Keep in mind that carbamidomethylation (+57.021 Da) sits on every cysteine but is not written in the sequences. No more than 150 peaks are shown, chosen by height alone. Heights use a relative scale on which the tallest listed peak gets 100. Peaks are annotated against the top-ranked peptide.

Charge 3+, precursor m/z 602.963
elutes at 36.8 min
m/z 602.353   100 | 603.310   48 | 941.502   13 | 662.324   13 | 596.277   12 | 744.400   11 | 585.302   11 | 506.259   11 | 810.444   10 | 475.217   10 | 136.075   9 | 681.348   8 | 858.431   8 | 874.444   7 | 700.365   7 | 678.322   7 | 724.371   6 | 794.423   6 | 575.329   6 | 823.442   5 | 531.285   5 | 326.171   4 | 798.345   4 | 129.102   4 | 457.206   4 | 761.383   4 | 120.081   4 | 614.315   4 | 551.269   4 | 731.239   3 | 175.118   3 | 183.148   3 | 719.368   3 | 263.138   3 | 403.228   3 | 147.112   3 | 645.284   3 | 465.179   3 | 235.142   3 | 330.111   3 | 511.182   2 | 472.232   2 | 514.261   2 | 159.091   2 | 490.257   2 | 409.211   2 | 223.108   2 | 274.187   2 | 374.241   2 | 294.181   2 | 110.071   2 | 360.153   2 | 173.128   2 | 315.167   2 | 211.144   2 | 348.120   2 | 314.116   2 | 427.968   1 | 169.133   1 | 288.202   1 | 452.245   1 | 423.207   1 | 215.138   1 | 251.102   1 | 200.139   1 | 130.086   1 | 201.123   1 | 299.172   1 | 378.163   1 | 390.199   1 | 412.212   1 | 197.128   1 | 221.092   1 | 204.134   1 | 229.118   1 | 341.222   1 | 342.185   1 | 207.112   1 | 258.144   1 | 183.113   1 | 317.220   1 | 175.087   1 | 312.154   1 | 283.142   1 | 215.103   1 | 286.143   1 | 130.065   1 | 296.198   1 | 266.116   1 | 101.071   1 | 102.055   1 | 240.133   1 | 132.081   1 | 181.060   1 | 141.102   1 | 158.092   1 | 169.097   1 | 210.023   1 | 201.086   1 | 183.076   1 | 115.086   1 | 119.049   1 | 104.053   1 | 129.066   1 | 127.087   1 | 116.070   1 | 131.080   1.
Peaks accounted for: y1 +K at 147.11, y2 +G at 204.13, y4 +AQ at 403.23, y5 +Q at 531.29, y6 +M at 662.32, b3 +EM(ox)A at 348.12, b4 +Y at 511.18, y1-H2O at 129.10, y1-NH3 at 130.09, y3-NH3 at 315.17, y5-NH3 at 514.26, b3-H2O at 330.11, a1 at 102.06, immonium Q at 101.07, immonium M at 104.05, immonium Y at 136.08
Putative peptide: EM(ox)AYIPLDPVMQAQGK - very strong, 98%
Modifications: oxidation on M2 | Monoisotopic mass: 1805.8692 Da | Cleavages seen: 7 of 15 | Measured neutral mass: 1805.867 Da

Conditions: This sample is of Polytomella sp. SAG 198.80 origin. The sample: strain: SAG 198.80; material: cells; medium: HBP medium with butyrate (1 gC/L); time: exponential growth phase. Digest: trypsin. Measurements were performed with Q Exactive HF as the instrument.